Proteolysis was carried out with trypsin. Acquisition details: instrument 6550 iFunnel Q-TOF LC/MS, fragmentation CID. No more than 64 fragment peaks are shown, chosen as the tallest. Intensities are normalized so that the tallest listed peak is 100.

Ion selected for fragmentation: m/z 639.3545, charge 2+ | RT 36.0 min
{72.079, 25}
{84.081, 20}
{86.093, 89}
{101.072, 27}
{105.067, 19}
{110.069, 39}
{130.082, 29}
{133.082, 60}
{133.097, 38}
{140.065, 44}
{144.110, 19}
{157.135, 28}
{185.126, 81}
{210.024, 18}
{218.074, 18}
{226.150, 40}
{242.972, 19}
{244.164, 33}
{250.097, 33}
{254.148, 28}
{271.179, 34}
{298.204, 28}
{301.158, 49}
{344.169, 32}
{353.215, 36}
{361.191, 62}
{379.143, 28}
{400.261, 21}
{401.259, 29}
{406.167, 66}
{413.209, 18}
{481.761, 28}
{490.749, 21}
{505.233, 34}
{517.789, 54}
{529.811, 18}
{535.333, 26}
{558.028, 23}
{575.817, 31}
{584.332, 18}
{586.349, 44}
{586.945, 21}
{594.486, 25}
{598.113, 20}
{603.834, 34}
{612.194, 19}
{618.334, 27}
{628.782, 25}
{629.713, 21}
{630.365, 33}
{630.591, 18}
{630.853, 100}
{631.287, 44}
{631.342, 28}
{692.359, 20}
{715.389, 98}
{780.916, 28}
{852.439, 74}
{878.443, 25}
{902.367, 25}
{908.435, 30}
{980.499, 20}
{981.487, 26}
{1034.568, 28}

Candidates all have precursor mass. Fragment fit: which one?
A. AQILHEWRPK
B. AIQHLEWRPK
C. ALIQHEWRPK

Answer: C
Per candidate, the matched b and y ions number 10 for A, 10 for B and 13 for C.

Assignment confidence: 90%
Assignments:
mz,ion
84.081,immonium K-NH3
86.093,immonium L/I
110.069,immonium H
157.135,a2
185.126,b2
244.164,y2
298.204,b3
400.261,y3
481.761,y7-H2O²⁺
490.749,y7²⁺
517.789,b8²⁺
586.349,y4
603.834,y9²⁺
630.365,precursor-H2O²⁺
630.853,precursor-NH3²⁺
692.359,b6
715.389,y5
852.439,y6
878.443,b7
980.499,y7
1034.568,b8